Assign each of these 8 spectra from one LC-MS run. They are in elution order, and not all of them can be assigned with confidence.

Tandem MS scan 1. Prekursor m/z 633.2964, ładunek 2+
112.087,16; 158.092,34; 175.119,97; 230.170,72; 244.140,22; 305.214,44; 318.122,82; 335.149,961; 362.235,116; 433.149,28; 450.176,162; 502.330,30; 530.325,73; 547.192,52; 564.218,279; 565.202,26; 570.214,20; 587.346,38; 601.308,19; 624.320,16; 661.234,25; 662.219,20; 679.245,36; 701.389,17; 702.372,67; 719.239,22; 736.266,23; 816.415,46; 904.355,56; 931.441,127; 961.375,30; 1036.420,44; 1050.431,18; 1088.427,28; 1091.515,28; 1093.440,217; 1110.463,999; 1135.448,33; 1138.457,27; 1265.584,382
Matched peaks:
- 175.119: y1
- 335.149: y2
- 450.176: y3
- 564.218: y4
- 679.245: y5
- 736.266: y6
- 904.355: y8
- 362.235: b1
- 530.325: b3
- 587.346: b4
- 702.372: b5
- 816.415: b6
- 931.441: b7
- 158.092: y1-NH3
- 318.122: y2-NH3
- 433.149: y3-NH3
- 547.192: y4-NH3
- 661.234: y5-H2O
- 662.219: y5-NH3
- 719.239: y6-NH3
- 502.330: a3
- 1265.584: parent
- 570.214: int PAGN(+0.98)ND
- 112.087: R-NH3 immonium
- 305.214: intact tag
Best hit: (+304.21)-GPAGN(+0.98)NDC(+57.02)R, probability 0.70; (+304.21)-GPAGNN(+0.98)DC(+57.02)R, probability 0.30
From protein: Serine/arginine-rich splicing factor 1 (Srsf1, Q6PDM2) | Residues: 9-17 | Protein's organism: Mus musculus | Neutral mass: 1264.578 Da

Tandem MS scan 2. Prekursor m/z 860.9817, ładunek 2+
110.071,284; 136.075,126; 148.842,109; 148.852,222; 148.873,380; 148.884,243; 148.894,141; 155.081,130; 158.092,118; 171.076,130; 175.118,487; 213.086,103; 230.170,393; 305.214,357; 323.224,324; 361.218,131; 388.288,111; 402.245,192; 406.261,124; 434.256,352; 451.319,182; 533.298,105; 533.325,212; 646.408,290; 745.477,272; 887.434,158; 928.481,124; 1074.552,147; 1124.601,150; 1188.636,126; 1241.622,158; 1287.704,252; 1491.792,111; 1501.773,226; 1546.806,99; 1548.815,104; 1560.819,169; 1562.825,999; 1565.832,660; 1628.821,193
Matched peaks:
- 175.118: y1
- 361.218: y3
- 1074.552: y10
- 434.256: b1
- 533.325: b2
- 646.408: b3
- 745.477: b4
- 158.092: y1-NH3
- 406.261: a1
- 305.214: intact tag
Best hit: (+304.21)-EVLVVNSQGEVSR at M+1, probability 0.98
Calculated mass: 1718.9488 Da | From protein: Bromodomain PHD finger transcription factor (Bptf, A2A654) | Residues: 823-835 | Protein's organism: Mus musculus | Neutral mass: 1719.949 Da (M+1 peak)

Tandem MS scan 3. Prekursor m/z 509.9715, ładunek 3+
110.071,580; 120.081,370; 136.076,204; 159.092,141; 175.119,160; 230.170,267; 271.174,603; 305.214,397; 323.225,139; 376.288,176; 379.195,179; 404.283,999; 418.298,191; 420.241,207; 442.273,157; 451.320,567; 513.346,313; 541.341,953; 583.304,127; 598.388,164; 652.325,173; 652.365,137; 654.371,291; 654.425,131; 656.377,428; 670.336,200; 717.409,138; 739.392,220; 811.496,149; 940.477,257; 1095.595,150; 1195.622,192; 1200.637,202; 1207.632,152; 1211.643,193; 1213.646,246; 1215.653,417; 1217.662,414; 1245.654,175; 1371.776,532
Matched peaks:
- 451.320: y1
- 418.298: b1
- 739.392: b4
- 305.214: intact tag
Best hit: (+304.21)-LSPDAIPGK(+304.21) and a sodium ion in place of a proton (+21.982 Da), position not fixed by the fragments, probability 0.30; (+304.21)-LSPSASPPRRR, probability 0.05
Neutral mass: 1526.893 Da

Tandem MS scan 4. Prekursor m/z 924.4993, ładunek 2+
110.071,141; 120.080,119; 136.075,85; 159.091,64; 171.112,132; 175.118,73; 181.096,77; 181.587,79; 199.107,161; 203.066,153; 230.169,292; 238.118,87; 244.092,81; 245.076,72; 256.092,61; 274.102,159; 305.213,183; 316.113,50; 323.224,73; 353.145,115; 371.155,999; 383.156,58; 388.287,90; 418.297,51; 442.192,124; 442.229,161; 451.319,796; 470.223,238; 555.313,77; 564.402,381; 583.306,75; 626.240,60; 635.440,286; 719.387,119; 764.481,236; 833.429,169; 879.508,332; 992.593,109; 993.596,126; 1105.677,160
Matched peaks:
- 451.319: y1
- 564.402: y2
- 635.440: y3
- 764.481: y4
- 879.508: y5
- 992.593: y6
- 1105.677: y7
- 203.066: b2
- 274.102: b3
- 371.155: b4
- 256.092: b3-H2O
- 353.145: b4-H2O
- 626.240: b7-H2O
- 171.112: int PT-CO
- 181.096: int PT-H2O
- 199.107: int PT
- 245.076: int DE
- 316.113: int DEA
- 470.223: int PTGDV
- 583.306: int PTGDVL
- 305.213: intact tag
- 993.596: y6 isotope
Best hit: SDAPTGDVLLDEALK(+304.21), probability 0.99
Calculated mass: 1846.9849 Da | Mass error: -0.4 ppm | From protein: Golgi phosphoprotein 3 (Golph3, Q9CRA5) | Residues: 124-138 | Protein's organism: Mus musculus | Neutral mass: 1846.984 Da

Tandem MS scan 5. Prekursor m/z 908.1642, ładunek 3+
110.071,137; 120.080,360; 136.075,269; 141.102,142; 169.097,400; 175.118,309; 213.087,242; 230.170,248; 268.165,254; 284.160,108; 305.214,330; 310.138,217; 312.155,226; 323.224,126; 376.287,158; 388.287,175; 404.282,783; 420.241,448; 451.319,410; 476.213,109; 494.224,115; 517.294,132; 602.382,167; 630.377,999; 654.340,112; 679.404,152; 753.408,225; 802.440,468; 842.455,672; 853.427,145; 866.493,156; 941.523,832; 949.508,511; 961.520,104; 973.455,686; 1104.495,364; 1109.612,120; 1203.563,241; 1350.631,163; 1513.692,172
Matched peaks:
- 451.319: y1
- 679.404: y3
- 404.282: b1
- 802.440: b4
- 949.508: b5
- 376.287: a1
- 310.138: int PPD
- 120.080: F immonium
- 305.214: intact tag
Best hit: (+304.21)-VPWDFPPDTTLLDLQNNK(+304.21) at M+1, probability 0.85
Calculated mass: 2720.4671 Da | From protein: Decorin (Dcn, P28654) | Residues: 70-87 | Protein's organism: Mus musculus | Neutral mass: 2721.471 Da (M+1 peak)

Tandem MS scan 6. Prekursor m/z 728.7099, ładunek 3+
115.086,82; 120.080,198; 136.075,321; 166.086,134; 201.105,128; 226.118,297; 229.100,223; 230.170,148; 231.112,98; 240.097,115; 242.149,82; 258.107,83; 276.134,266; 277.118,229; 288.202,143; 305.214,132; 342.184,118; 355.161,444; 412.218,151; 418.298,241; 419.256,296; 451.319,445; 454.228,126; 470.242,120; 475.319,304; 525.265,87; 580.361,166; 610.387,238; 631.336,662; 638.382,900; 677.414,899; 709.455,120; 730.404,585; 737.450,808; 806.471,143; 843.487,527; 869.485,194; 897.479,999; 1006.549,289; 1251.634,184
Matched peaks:
- 166.086: y1
- 418.298: b1
- 475.319: b2
- 638.382: b3
- 737.450: b4
- 897.479: b5
- 1251.634: b8
- 276.134: y2-H2O
- 277.118: y2-NH3
- 610.387: a3
- 709.455: a4
- 869.485: a5
- 342.184: int PML
- 355.161: int PQE
- 454.228: int PQEV
- 470.242: int PMLQ
- 525.265: int PQEVA
- 120.080: F immonium
- 136.075: Y immonium
- 305.214: intact tag
Best hit: (+304.21)-LGYVC(+57.02)PQEVAPMLQQF, probability 0.90
Calculated mass: 2183.1080 Da | Mass error: -0.0 ppm | Neutral mass: 2183.108 Da

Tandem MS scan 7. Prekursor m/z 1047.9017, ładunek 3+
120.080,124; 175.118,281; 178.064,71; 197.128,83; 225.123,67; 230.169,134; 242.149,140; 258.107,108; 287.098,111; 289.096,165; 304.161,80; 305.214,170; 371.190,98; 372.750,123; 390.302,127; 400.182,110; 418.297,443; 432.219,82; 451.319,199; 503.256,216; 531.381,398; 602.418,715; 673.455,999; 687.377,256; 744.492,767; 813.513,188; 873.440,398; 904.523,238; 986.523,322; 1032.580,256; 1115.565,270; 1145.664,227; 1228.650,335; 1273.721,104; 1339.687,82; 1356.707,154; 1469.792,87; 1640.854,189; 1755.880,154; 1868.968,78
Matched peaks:
- 175.118: y1
- 304.161: y2
- 432.219: y3
- 503.256: y4
- 687.377: y6
- 873.440: y8
- 986.523: y9
- 1115.565: y10
- 1228.650: y11
- 1356.707: y12
- 1469.792: y13
- 1640.854: y15
- 1755.880: y16
- 1868.968: y17
- 418.297: b1
- 531.381: b2
- 602.418: b3
- 673.455: b4
- 744.492: b5
- 904.523: b6
- 1032.580: b7
- 1145.664: b8
- 1273.721: b9
- 1339.687: y12-NH3
- 390.302: a1
- 242.149: int QL
- 258.107: int QE
- 287.098: int N(+0.98)GN
- 289.096: int C(+57.02)Q
- 371.190: int QLE
- 400.182: int LN(+0.98)GN
- 305.214: intact tag
Best hit: (+304.21)-LLAAAC(+57.02)QLQLN(+0.98)GNLQLELGEALAQER, probability 0.90
Calculated mass: 3140.6824 Da | Mass error: +0.3 ppm | From protein: Fatty acid synthase (Fasn, P19096) | Residues: 1176-1201 | Protein's organism: Mus musculus | Neutral mass: 3140.683 Da

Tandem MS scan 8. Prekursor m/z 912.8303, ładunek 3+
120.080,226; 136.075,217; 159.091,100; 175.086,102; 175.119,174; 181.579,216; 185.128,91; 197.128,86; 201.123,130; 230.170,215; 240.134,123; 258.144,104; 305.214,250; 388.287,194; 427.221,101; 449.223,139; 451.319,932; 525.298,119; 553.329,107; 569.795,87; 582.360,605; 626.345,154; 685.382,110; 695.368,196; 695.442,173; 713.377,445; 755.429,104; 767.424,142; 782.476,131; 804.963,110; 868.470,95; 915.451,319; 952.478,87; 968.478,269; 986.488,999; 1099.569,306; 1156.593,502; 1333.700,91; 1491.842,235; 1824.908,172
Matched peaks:
- 451.319: y1
- 582.360: y2
- 695.442: y3
- 782.476: y4
- 525.298: b2
- 626.345: b3
- 713.377: b4
- 915.451: b5
- 986.488: b6
- 1099.569: b7
- 1156.593: b8
- 695.368: b4-H2O
- 968.478: b6-H2O
- 685.382: a4
- 185.128: int AI
- 201.123: int LS
- 240.134: int GLS-H2O
- 258.144: int GLS
- 136.075: Y immonium
- 159.091: W immonium
- 305.214: intact tag
Best hit: (+304.21)-GYTSW(+15.99)AIGLSVADLAESIMK(+304.21), probability 0.90
Calculated mass: 2735.4701 Da | Mass error: -0.4 ppm | From protein: L-lactate dehydrogenase A chain (Ldha, P06151) | Residues: 246-265 | Protein's organism: Mus musculus | Neutral mass: 2735.469 Da

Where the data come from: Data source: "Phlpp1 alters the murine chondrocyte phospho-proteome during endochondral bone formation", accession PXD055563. The sample was taken from Mus musculus. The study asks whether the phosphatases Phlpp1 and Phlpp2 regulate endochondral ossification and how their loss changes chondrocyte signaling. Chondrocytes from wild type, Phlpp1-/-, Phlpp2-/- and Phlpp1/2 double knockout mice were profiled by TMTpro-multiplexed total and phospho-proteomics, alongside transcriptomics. The sample: material: chondrocytes; extract: total protein (unenriched); fraction: 10. Proteins were proteolysed with trypsin. What were the spectra measured on? Orbitrap Fusion Lumos.